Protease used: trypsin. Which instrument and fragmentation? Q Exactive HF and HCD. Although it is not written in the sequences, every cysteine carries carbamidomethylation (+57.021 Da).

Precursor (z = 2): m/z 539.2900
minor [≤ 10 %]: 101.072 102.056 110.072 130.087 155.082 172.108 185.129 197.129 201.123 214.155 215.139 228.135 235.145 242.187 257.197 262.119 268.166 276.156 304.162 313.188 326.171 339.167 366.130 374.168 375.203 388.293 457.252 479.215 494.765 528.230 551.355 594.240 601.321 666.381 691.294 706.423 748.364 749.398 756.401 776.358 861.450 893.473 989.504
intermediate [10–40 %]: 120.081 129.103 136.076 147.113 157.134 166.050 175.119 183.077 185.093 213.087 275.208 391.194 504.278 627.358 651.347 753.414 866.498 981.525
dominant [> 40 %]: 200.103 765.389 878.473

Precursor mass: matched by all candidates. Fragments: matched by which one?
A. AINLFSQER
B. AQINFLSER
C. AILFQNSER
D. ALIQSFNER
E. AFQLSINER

(B)
b and y ions with a match: 3 for A, 9 for B, 4 for C, 3 for D and 2 for E.

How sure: 99%
Fragment matches: b2+ 200.103; y7+ 878.473; y6+ 765.389; b2-NH3+ 183.077; y5+ 651.347; y4+ 504.278; y3+ 391.194; y1+ 175.119; F immonium 120.081; internal-INF 375.203; y8-NH3+ 989.504; y6-NH3+ 748.364; internal-IN 228.135; y8-H2O++ 494.765; a2+ 172.108; b3+ 313.188; Q immonium 101.072; b7-H2O+ 756.401; y3-NH3+ 374.168; E immonium 102.056; internal-LS 201.123; y7-NH3+ 861.450; y2+ 304.162; internal-NF 262.119